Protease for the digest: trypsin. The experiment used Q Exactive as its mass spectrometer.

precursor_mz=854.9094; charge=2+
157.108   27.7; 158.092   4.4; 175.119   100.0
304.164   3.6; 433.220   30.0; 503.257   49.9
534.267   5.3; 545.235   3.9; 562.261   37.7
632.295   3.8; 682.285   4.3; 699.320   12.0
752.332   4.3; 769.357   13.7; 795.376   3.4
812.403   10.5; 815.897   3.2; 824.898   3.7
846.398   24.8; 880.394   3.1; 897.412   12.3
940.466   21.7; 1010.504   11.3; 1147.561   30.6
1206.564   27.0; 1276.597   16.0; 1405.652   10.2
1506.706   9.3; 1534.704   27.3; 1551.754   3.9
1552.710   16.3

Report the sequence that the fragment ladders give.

The uncharged mass of the precursor at m/z 854.9094 (2+) is 1707.804 Da.

We read the y series from the C-terminus, starting from water plus a proton (19.018):
y1 175.119: +156.101 = R
y2 304.164: +129.045 = E
y4 503.257: +199.093 = a gap that may be A + Q (this step gives no order)
y5 632.295: +129.038 = E
y6 769.357: +137.062 = H
y7 897.412: +128.055 = Q
y8 1010.504: +113.092 = L/I
y9 1147.561: +137.057 = H
y10 1276.597: +129.036 = E
y12 1552.710: +276.113 = a gap that may be E + F (this step gives no order)
Gap from the last y ion to MH+: 156.10 = R

Series: b; read from: N-terminus; start: a proton (1.007):
b? 433.220: +432.213 = an unassigned stretch
b? 562.261: +129.041 = E
b? 699.320: +137.059 = H
b? 812.403: +113.083 = L/I
b? 940.466: +128.063 = Q
b? 1206.564: +266.098 = a gap that may be E + H (this step gives no order)
b? 1405.652: +199.088 = a gap that may be A + Q (this step gives no order)
b? 1534.704: +129.052 = E
The last b ion falls 156.10 short of MH+ minus water, which corresponds to R

Partial sequence: R{276.113}EHLQHE{199.088}ER. Each L may be isoleucine.

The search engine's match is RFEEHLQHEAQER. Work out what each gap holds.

276.113 = FE (calculated 276.111)
199.088 = AQ (calculated 199.096)
The peptide's calculated mass is 1707.808 Da.

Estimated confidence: very strong, 99%
Identified fragments: 175.119 = y1+; 503.257 = y4+; 562.261 = b4+; 1147.561 = y9+; 433.220 = b3+; 157.108 = y1-H2O+; 1534.704 = b12+; 1206.564 = b9+; 846.398 = p-NH3++; 940.466 = b7+; 1552.710 = y12+; 1276.597 = y10+; 769.357 = y6+; 897.412 = y7+; 699.320 = b5+; 1010.504 = y8+; 812.403 = b6+; 1405.652 = b11+; 1506.706 = a12+; 534.267 = a4+; 158.092 = y1-NH3+; 682.285 = b5-NH3+; 752.332 = y6-NH3+; 545.235 = b4-NH3+; 632.295 = y5+; 304.164 = y2+; 795.376 = b6-NH3+; 880.394 = y7-NH3+